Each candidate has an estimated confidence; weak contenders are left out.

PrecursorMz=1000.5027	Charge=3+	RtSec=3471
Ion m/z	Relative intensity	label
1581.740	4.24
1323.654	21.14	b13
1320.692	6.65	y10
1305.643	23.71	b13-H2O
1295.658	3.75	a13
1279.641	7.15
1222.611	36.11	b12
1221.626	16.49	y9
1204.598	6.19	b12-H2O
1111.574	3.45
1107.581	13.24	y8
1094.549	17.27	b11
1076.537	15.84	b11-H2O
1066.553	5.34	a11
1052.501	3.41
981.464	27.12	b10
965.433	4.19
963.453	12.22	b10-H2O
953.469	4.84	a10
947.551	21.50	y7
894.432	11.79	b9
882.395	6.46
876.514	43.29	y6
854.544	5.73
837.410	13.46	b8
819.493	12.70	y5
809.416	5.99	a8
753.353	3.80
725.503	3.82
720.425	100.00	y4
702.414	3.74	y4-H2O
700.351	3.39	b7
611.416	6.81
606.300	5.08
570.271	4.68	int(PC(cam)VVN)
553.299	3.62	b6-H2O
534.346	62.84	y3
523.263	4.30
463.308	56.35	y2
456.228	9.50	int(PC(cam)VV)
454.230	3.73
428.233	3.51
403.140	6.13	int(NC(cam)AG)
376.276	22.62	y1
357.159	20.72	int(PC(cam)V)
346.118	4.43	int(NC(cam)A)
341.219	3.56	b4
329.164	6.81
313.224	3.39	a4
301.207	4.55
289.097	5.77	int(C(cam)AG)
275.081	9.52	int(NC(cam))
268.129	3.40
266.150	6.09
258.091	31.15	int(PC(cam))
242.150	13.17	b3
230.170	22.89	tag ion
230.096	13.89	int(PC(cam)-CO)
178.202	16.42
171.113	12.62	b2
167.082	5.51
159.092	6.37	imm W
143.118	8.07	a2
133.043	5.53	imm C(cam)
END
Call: VAAVETEHGSIQTPC(cam)VVNC(cam)AGVWASK(tmt) (prob. 99%)
Formula: C126[13C]4H208N35[15N]O41S2; Calculated mass: 2998.4844 Da; Mass error: +0.6 ppm; Explained intensity: 87%; Cleavages seen: 20 of 25; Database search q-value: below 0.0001; Precursor neutral mass: 2998.486 Da; Order taken from the database: V1-A2, E5-E7, P14-V16

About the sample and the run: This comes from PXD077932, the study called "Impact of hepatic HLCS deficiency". Taxon: Mus musculus. Experimental condition: run type: fraction series; material: liver; genotype: Hlcs floxed; time: 24 h fasted; tmt mix: eGFP-injected control and iCre-injected Hlcs liver knockout; fraction: 13. The sample was digested using trypsin. Acquisition details: instrument Orbitrap Fusion Lumos, fragmentation HCD.